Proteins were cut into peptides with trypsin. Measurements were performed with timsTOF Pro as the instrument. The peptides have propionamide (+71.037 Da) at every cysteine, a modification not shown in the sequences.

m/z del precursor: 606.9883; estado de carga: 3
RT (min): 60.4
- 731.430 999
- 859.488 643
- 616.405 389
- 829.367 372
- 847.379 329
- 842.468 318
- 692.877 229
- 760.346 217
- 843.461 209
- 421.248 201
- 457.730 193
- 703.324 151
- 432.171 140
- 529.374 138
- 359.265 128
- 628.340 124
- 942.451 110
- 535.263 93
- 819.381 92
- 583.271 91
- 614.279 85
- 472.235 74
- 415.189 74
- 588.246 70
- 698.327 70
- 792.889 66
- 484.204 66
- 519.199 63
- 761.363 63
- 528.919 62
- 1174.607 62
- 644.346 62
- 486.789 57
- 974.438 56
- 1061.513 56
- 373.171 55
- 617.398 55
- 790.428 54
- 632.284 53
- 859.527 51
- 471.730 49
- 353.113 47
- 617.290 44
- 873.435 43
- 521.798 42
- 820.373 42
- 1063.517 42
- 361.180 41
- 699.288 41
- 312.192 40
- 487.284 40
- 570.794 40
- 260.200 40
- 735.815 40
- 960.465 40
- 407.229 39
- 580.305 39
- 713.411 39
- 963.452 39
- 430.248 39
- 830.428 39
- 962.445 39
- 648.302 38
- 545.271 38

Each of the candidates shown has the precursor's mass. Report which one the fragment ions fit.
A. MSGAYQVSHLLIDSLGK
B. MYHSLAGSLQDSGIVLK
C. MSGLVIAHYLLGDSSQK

B. Counting the matched b and y ions gives 0 for A, 15 for B and 1 for C.

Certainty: high
Explained peaks: y(2) = 260.200, y(3) = 359.265, int DSGI = 373.171, b(8)-18^2 = 415.189, y(8)-18^2 = 421.248, y(8)^2 = 430.248, b(3) = 432.171, b(9)-18^2 = 471.730, y(9)^2 = 486.789, b(4) = 519.199, y(10)-17^2 = 521.798, y(5) = 529.374, b(5)-18 = 614.279, y(6) = 616.405, b(5) = 632.284, b(6) = 703.324, y(7) = 731.430, b(7) = 760.346, a(8) = 819.381, b(8)-18 = 829.367, y(8)-17 = 842.468, b(8) = 847.379, y(8) = 859.488, b(9)-18 = 942.451, b(9) = 960.465